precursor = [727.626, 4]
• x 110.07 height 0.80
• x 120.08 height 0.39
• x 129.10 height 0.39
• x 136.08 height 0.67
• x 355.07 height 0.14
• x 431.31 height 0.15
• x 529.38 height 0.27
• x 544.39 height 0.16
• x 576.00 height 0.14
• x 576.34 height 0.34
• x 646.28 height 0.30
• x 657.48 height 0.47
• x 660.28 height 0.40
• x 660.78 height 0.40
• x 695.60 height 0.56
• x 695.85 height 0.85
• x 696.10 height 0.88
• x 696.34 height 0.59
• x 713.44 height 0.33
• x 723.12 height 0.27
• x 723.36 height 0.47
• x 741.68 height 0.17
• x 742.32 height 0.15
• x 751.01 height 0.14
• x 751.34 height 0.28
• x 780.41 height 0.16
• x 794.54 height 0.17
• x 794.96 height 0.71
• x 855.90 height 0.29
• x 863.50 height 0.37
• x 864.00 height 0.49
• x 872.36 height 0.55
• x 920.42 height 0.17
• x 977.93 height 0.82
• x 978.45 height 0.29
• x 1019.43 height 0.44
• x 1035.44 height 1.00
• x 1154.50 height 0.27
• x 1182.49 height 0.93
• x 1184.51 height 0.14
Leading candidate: MRYEYEFYHYVKEQFHLLKRK - 90%
Intensity explained: 55% | Cleavages seen: 9 of 20 | Organism: Homo sapiens | Measured neutral mass: 2906.475 Da | Order not shown by the fragments: M1-E6, V11-F15, K19-K21
Assignments:
110.07  imm. H
120.08  imm. F
129.10  y1-H2O+
136.08  imm. Y
431.31  y3+
544.39  y4+
576.00  y13+++
657.48  y5+
660.28  b9++
660.78  b9++ isotope
713.44  y11++
723.12  p-H2O++++
723.36  p-NH3++++
751.01  b16+++
794.54  y6+
794.96  y12++
863.50  y13++
864.00  y13++ isotope
872.36  b6+
1019.43  b7+
1154.50  a8+
1182.49  b8+

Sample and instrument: Taxonomy: Homo sapiens. The digestion used trypsin. How were the ions fragmented? By HCD.